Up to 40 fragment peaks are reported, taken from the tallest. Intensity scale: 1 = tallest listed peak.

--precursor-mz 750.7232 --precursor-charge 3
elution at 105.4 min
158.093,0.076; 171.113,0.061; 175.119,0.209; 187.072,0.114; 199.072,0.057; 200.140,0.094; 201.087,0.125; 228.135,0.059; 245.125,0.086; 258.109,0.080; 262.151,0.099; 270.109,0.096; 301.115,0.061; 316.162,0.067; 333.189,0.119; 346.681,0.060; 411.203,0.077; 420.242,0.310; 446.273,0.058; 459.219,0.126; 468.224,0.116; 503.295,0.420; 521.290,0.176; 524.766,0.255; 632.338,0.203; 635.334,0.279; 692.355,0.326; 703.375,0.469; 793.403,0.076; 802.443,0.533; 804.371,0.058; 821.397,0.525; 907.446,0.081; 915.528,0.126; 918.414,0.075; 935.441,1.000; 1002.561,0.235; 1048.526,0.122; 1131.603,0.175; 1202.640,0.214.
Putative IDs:
  [TMTpro]-DTNGENIAESLVAEGLASR, probability 0.99
Calculated mass: 2249.1460 Da
Error: +0.8 ppm
Backbone bonds with an ion: 18 of 18
From protein: Staphylococcal nuclease domain-containing protein 1 (Snd1, Q66X93)
Species: Rattus norvegicus
Observed mass: 2249.148 Da
What each peak is:
m/z 158.09: y1-NH3
m/z 171.11: int VA
m/z 175.12: y1
m/z 187.07: int GE
m/z 200.14: int NI-CO
m/z 201.09: int AE
m/z 228.14: int NI
m/z 245.13: y2-NH3
m/z 258.11: int AEG
m/z 262.15: y2
m/z 301.12: int NGE
m/z 316.16: y3-NH3
m/z 333.19: y3
m/z 420.24: b1
m/z 446.27: y4
m/z 503.30: y5
m/z 521.29: b2
m/z 632.34: y6
m/z 635.33: b3
m/z 692.36: b4
m/z 703.38: y7
m/z 793.40: a5
m/z 802.44: y8
m/z 804.37: b5-NH3
m/z 821.40: b5
m/z 907.45: y18-NH3^2
m/z 915.53: y9
m/z 918.41: b6-NH3
m/z 935.44: b6
m/z 1002.56: y10
m/z 1048.53: b7
m/z 1131.60: y11
m/z 1202.64: y12

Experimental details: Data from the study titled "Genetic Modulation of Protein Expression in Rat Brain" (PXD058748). Source species: Rattus norvegicus. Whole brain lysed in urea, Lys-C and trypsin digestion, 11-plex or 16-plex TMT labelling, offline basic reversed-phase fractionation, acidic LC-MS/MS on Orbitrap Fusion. Conditions of this sample: material: whole brain. Proteins were subjected to digestion with trypsin. Fragment spectra were generated by HCD and measured on Orbitrap Fusion.